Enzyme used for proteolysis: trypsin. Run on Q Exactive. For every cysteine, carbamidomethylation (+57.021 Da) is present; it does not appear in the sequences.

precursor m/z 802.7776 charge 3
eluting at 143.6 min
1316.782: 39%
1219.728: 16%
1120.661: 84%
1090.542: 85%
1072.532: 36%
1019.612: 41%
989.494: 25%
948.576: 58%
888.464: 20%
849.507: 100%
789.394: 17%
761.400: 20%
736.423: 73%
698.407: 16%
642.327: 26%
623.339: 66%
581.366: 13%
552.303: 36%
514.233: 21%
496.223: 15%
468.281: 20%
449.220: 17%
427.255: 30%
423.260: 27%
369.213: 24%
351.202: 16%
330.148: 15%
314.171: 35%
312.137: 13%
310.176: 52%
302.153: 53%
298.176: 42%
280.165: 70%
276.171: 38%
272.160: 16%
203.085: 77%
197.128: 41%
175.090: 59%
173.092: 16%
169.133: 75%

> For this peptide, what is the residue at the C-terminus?
The residue is lysine (K).

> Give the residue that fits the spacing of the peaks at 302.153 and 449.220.
gap=147.067; residue=phenylalanine (F); residue mass=147.068

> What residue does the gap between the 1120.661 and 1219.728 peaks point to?
A difference of 99.067 is observed; it matches valine (V), residue mass 99.068.

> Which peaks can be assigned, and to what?
310.18 y2 +YK; 423.26 y3 +I; 552.30 y4 +E; 623.34 y5 +A; 736.42 y6 +L; 849.51 y7 +I; 948.58 y8 +V; 1019.61 y9 +A; 1120.66 y10 +T; 1219.73 y11 +V; 1316.78 y12 +P; 203.09 b2 +AM; 302.15 b3 +V; 449.22 b4 +F; 761.40 b7 +KPS; 989.49 b9 +PM; 1090.54 b10 +T; 1072.53 b10-18; 175.09 a2; 169.13 int. PV-28; 173.09 int. TA; 197.13 int. PV; 272.16 int. VTA; 276.17 int. FK; 280.17 int. TPV-18; 298.18 int. TPV; 312.14 int. PMT-18; 314.17 int. LAE; 330.15 int. PMT; 369.21 int. PVTA; 427.26 int. ILAE; 468.28 int. PVTAV; 514.23 int. PSPMT; 581.37 int. PVTAVI

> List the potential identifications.
1) AMVFKPSPMTPVTAVILAEIYK (prob. 0.99)

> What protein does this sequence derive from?
Aldehyde dehydrogenase 9 family, member A1a, tandem duplicate 2 (LOC127350611, A0A8P4JYZ5), residues 228 to 249.

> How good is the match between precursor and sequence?
The calculated value is m/z 802.7774, and the resulting error is +0.3 ppm.